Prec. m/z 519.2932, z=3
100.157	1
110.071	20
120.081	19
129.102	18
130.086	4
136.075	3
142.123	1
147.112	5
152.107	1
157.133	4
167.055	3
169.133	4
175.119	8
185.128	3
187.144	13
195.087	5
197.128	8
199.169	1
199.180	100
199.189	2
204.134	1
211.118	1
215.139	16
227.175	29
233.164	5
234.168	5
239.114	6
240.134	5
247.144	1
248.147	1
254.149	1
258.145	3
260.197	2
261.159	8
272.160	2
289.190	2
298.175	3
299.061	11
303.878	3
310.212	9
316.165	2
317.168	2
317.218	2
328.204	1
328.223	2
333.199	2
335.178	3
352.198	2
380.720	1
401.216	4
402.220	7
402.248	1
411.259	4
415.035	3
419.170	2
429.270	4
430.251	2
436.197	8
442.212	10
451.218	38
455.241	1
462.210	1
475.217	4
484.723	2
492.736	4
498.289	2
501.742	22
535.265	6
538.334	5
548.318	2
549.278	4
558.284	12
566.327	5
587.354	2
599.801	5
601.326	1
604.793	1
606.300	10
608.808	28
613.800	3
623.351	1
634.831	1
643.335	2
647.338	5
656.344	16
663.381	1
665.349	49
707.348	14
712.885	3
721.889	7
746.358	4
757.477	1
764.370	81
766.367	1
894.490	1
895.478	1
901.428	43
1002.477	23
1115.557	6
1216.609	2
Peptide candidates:
#1 LILTLTHGTAVC[+57.0215]TR	99%
Calculated mass: 1554.8552 Da | Mass error: +1.7 ppm | Intensity explained: 76% | Species: Homo sapiens | Order not fixed by the main ion series: C12-T13
Assignments: 110.07 -> Imm-H, 175.12 -> y1, 187.14 -> int. LT-CO, 195.09 -> int. HG, 197.13 -> int. LT-H2O, 199.18 -> a2, 211.12 -> int. TH-CO, 215.14 -> int. LT, 227.18 -> b2, 239.11 -> int. TH, 254.15 -> int. TAV-H2O, 272.16 -> int. TAV, 310.21 -> int. ILT-H2O, 328.22 -> int. ILT, 352.20 -> int. LTH, 419.17 -> y3-NH3, 429.27 -> int. LTLT, 436.20 -> y3, 442.21 -> y8-H2O++, 451.22 -> y8++, 492.74 -> y9-H2O++, 501.74 -> y9++, 535.27 -> y4, 549.28 -> y10-H2O++, 558.28 -> y10++, 599.80 -> y11-H2O++, 606.30 -> y5, 608.81 -> y11++, 656.34 -> y12-H2O++, 665.35 -> y12++, 707.35 -> y6, 712.89 -> y13-H2O++, 721.89 -> y13++, 746.36 -> y7-H2O, 764.37 -> y7, 901.43 -> y8, 1002.48 -> y9, 1115.56 -> y10, 1216.61 -> y11

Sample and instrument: Sample species: Homo sapiens. The sample: material: right atrium biopsy; clinical group: mitral valve regurgitation; fraction: 7. Peptides were produced with trypsin as the protease. Acquisition details: instrument Q Exactive, fragmentation HCD.